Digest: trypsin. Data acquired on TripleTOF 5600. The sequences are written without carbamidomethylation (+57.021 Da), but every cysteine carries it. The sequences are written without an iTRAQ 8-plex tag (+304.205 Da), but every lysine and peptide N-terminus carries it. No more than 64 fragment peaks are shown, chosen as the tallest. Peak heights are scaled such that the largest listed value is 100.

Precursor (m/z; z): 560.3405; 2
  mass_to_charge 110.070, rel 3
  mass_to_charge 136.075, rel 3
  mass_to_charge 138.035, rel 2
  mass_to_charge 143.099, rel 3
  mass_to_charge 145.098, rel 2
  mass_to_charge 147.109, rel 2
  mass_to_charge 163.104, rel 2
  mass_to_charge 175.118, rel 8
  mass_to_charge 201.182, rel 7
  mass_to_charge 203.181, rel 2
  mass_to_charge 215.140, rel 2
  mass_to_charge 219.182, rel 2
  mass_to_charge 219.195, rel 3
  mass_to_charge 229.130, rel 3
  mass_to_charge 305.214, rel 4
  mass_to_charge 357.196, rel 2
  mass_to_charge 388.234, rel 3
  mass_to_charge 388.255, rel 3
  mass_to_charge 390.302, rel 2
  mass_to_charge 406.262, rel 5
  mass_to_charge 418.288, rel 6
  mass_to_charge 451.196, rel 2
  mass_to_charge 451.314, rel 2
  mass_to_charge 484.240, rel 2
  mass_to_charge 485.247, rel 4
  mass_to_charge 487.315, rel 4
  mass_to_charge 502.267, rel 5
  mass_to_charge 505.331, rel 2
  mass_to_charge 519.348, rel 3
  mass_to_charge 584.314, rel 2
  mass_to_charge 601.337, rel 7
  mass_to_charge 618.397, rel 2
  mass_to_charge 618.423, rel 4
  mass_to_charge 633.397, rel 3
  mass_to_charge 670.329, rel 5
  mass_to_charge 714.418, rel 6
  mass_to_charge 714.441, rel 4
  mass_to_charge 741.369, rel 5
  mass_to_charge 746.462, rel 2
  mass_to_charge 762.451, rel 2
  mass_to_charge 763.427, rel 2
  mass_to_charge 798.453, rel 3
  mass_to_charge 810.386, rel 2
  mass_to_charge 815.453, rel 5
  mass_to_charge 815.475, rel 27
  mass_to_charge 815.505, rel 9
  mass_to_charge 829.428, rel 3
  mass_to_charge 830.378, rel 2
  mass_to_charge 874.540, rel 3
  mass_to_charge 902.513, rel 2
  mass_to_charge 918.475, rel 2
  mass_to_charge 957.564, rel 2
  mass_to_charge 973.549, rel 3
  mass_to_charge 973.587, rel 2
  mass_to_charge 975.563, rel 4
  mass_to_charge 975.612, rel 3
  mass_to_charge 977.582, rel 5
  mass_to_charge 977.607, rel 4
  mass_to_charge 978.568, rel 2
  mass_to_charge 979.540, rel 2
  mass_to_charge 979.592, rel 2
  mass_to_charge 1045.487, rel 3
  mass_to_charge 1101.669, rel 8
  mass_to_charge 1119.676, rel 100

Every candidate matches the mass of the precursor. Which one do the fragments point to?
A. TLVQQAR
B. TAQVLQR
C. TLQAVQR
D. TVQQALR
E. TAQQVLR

A: TLVQQAR. Matched b and y ion counts: 9 for A, 3 for B, 5 for C, 5 for D and 3 for E.

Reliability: 99%
Peak labels:
- y(1)+, 175.118
- y(2)-NH3+, 229.130
- cleaved tag, 305.214
- b(1)+, 406.262
- y(4)-NH3+, 485.247
- y(4)+, 502.267
- b(2)+, 519.348
- y(5)-NH3+, 584.314
- y(5)+, 601.337
- b(3)+, 618.423
- y(6)+, 714.418
- b(4)+, 746.462
- b(5)+, 874.540
- prec+, 1119.676